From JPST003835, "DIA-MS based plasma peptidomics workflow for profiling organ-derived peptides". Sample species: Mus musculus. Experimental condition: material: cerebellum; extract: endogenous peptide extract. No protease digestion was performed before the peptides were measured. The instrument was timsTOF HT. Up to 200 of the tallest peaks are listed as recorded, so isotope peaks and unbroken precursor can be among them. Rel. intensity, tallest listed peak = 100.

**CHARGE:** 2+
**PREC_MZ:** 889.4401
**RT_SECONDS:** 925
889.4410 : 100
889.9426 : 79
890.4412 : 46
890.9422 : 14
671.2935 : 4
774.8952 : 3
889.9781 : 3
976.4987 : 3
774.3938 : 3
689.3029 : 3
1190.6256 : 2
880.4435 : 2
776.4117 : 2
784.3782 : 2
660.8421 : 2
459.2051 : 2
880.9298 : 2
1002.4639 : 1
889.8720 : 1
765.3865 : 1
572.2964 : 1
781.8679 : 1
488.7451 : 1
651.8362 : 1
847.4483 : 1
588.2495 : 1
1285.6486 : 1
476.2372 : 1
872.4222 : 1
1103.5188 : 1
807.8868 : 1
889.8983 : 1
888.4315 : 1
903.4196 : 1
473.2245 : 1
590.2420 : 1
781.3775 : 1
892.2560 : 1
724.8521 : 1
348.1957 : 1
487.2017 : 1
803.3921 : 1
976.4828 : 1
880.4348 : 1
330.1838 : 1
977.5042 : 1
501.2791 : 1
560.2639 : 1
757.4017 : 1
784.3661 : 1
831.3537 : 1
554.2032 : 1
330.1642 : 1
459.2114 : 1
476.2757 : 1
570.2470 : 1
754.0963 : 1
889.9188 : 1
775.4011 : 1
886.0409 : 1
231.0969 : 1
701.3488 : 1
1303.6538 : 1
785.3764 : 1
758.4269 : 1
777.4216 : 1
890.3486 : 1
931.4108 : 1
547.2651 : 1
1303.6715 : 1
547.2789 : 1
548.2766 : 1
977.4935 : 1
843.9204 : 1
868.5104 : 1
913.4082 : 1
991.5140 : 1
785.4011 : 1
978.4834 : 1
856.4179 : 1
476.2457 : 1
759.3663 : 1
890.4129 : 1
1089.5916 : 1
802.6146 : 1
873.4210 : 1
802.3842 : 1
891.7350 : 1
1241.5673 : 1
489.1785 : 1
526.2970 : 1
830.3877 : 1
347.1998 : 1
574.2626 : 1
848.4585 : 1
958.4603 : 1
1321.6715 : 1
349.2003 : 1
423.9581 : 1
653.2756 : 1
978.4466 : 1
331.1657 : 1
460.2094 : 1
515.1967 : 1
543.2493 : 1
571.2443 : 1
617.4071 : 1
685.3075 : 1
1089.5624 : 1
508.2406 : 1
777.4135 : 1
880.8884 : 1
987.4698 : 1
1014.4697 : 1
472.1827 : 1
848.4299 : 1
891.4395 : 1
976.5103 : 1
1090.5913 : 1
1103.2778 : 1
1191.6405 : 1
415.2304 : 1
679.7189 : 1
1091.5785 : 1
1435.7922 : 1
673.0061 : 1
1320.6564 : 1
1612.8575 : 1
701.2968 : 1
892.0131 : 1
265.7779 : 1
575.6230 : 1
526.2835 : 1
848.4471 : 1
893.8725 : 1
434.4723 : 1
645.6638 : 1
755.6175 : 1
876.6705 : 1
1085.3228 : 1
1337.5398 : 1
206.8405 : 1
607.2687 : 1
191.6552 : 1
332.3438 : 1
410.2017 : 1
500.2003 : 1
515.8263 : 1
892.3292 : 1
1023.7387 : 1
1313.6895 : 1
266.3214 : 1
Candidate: TEVEETIEATKAEEAK, 0.99
Precursor error: +1.5 ppm
Matched intensity: 42%
Backbone bonds with an ion: 11 of 15
From protein: Neurofilament light polypeptide (Nefl, P08551)
Assignments:
m/z 231.0969: b2+
m/z 330.1642: b3+
m/z 415.2304: y8-H2O++
m/z 459.2114: b4+
m/z 473.2245: internal-EETI
m/z 476.2372: y4+
m/z 487.2017: internal-EVEE
m/z 488.7451: y9++
m/z 547.2789: y5+
m/z 570.2470: b5-H2O+
m/z 588.2495: b5+
m/z 651.8362: b12++
m/z 671.2935: b6-H2O+
m/z 689.3029: b6+
m/z 724.8521: y13++
m/z 765.3865: y14-H2O++
m/z 774.3938: y14++
m/z 774.8952: y14++ iso1
m/z 775.4011: y14++ iso2
m/z 776.4117: y7+
m/z 777.4135: y7+ iso1
m/z 777.4216: y7+ iso1
m/z 784.3782: b7-H2O+
m/z 785.3764: b7-H2O+ iso1
m/z 802.3842: b7+
m/z 807.8868: b15-NH3++
m/z 830.3877: y15-NH3++
m/z 847.4483: y8+
m/z 848.4471: y8+ iso1
m/z 848.4585: y8+ iso1
m/z 880.4348: precursor-H2O++
m/z 880.9298: precursor-NH3++
m/z 889.4410: precursor++
m/z 913.4082: b8-H2O+
m/z 931.4108: b8+
m/z 976.4987: y9+
m/z 977.4935: y9+ iso1
m/z 977.5042: y9+ iso1
m/z 1002.4639: b9+
m/z 1089.5916: y10+
m/z 1090.5913: y10+ iso1
m/z 1103.5188: b10+
m/z 1190.6256: y11+